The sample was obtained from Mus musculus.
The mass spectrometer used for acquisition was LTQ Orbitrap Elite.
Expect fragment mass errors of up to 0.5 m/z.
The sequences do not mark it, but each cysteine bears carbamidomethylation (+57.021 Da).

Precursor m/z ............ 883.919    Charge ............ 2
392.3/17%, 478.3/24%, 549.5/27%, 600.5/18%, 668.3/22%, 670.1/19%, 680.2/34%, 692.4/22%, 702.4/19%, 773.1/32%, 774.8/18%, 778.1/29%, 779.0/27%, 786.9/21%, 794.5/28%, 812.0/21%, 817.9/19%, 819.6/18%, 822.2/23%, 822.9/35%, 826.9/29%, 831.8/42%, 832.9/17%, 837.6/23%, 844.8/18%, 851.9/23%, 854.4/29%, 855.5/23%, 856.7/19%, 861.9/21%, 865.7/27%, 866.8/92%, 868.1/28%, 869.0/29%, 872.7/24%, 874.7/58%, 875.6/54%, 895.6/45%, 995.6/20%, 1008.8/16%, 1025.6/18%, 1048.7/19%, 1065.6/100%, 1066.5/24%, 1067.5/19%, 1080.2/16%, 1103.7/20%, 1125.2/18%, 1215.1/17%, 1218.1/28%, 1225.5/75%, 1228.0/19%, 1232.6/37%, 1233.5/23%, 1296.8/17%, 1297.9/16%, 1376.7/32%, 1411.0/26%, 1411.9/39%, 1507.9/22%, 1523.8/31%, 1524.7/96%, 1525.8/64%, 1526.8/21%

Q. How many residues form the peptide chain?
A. 16 amino acid residues.

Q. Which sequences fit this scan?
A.
* NKNNACGITNMASFPK [99%]

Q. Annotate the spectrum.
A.
1065.6 → y10
1524.7 → y14
1225.5 → y11
1525.8 → y14 M+1
874.7 → parent-H2O++
895.6 → y8
680.2 → y6
1376.7 → b13
1523.8 → b14
854.4 → b8-H2O
826.9 → y15++
794.5 → y7
549.5 → y5
1066.5 → y10 M+1
478.3 → y4
1048.7 → y10-NH3
702.4 → b6
1296.8 → y12
1008.8 → y9
1297.9 → y12 M+1

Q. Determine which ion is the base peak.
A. The annotation at m/z 1065.6 is y10, which stands for the last 10 residues (GITNMASFPK), charge 1+.